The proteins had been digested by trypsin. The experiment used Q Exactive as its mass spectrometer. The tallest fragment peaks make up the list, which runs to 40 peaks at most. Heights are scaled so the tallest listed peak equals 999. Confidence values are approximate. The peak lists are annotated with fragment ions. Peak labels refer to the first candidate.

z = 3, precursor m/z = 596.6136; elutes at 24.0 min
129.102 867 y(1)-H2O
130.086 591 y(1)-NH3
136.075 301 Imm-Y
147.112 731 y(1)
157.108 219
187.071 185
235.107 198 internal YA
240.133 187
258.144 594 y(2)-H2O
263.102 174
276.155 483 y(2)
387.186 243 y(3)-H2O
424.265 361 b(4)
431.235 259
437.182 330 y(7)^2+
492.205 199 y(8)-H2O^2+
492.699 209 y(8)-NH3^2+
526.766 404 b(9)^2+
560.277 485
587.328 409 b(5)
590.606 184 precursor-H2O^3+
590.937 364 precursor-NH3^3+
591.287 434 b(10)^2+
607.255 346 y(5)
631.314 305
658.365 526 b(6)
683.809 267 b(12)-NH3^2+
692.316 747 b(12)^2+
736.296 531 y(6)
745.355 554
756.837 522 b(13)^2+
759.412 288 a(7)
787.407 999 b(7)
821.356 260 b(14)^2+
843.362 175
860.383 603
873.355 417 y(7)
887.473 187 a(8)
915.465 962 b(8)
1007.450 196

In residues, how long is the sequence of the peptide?
15 amino acid residues.

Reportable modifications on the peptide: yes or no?
No, nothing to report.

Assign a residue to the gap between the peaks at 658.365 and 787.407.
The match is glutamate (E): gap 129.042, residue mass 129.043.

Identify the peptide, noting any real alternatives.
RPAVYAEQHESDEEK
Estimated probability: 99%
Also possible: none

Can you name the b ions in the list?
b4, b5, b6, b7, b8, b9, b10, b12, b13 and b14.

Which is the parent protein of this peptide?
Calpain small 1a (capns1a, U5YQT2), residues 33 to 47.

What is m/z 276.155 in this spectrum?
The signal at m/z 276.155 is annotated y(2): the last 2 residues (EK), charge 1+.